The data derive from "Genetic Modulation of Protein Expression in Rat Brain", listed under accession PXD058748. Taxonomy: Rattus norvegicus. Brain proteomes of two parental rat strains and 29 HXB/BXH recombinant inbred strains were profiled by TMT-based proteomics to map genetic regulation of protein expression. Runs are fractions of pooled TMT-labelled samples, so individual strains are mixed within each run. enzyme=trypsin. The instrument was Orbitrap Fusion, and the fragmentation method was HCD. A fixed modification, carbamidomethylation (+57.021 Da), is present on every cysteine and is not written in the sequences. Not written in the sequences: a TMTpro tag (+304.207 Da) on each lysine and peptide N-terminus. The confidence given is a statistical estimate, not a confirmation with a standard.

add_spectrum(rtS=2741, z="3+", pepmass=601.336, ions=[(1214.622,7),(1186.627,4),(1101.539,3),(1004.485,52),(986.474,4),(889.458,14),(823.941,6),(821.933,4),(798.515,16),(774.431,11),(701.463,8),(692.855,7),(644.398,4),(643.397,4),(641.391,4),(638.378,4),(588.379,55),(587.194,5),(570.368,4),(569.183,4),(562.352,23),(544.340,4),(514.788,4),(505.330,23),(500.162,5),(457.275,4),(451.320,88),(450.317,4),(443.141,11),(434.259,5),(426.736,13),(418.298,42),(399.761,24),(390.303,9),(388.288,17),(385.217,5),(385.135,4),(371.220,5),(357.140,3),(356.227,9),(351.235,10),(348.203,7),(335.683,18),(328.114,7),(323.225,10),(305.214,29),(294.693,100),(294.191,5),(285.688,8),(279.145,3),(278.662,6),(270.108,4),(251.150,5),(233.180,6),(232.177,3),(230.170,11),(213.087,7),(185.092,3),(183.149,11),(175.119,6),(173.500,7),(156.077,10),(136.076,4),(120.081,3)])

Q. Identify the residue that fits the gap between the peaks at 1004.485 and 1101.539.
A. Gap of 97.054 observed, consistent with residue mass 97.053 for proline (P).

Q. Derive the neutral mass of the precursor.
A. Take the m/z, subtract 1.00728, multiply what remains by 3, and you get 1800.986 Da.

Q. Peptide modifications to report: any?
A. No modification to report.

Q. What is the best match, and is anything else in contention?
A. LSGPDDDPLHK 0.99

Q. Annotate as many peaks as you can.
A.
185.09	int. PD-CO
213.09	int. PD
251.15	int. LH
270.11	int. GPD
294.69	y2++
305.21	cleaved tag
328.11	int. PDD
348.20	int. PLH
351.24	y3++
357.14	int. SGPD
385.14	int. GPDD
390.30	a1+
399.76	y4++
418.30	b1+
443.14	int. PDDD
451.32	y1+
457.28	y5++
505.33	b2+
514.79	y6++
544.34	b3-H2O+
562.35	b3+
570.37	y2-H2O+
588.38	y2+
641.39	b4-H2O+
692.86	y10++
701.46	y3+
774.43	b5+
798.52	y4+
889.46	b6+
986.47	b7-H2O+
1004.49	b7+
1101.54	b8+
1186.63	a9+
1214.62	b9+

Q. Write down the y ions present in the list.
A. y1, y2, y3, y4, y5, y6 and y10.

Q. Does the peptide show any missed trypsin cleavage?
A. Zero.